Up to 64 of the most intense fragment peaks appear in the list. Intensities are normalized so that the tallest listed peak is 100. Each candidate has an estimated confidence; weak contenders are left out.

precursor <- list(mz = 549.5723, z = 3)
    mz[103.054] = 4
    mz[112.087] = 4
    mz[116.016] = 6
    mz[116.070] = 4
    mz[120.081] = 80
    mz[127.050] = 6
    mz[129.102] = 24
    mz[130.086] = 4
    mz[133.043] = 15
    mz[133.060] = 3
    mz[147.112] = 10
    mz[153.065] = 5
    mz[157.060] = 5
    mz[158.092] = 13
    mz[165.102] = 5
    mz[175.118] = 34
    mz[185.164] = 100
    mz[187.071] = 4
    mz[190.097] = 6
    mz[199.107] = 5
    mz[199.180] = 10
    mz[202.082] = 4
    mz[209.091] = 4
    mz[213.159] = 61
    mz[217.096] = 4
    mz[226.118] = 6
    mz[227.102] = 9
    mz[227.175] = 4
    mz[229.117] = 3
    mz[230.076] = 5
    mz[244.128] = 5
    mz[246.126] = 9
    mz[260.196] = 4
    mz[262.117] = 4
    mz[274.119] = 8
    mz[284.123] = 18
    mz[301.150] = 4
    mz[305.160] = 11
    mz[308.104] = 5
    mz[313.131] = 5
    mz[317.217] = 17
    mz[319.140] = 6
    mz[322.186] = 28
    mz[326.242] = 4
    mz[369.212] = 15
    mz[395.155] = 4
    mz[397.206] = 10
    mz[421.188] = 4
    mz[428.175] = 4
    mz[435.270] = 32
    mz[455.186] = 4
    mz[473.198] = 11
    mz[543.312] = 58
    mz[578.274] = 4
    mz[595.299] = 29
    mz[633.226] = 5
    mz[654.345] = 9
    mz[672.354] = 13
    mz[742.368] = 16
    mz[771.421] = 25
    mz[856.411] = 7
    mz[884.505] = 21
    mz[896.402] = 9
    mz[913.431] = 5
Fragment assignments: 175.118 [y1 +R], 322.186 [y2 +F], 435.270 [y3 +L], 595.299 [y4 +C[Carbamidomethyl]], 742.368 [y5 +F], 856.411 [y6 +N], 913.431 [y7 +G], 230.076 [b2 +[Carbamidomethyl]-GD], 473.198 [b4 +KD], 633.226 [b5 +C[Carbamidomethyl]], 158.092 [y1-NH3], 305.160 [y2-NH3], 578.274 [y4-NH3], 896.402 [y7-NH3], 455.186 [b4-H2O], 202.082 [a2], 319.140 [internal-GNF], 421.188 [internal-FC[Carbamidomethyl]L], 112.087 [imm(R-NH3)], 120.081 [imm(F)], 133.043 [imm(C(cam))]
Putative peptide: [Carbamidomethyl]-GDKDC[Carbamidomethyl]TGNFC[Carbamidomethyl]LFR (confidence 65%)
Measured neutral mass: 1645.695 Da

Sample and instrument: The sample was obtained from Rattus norvegicus. The sample: method: nanoLC-MS/MS, data-dependent acquisition, label-free. For digestion, trypsin was used.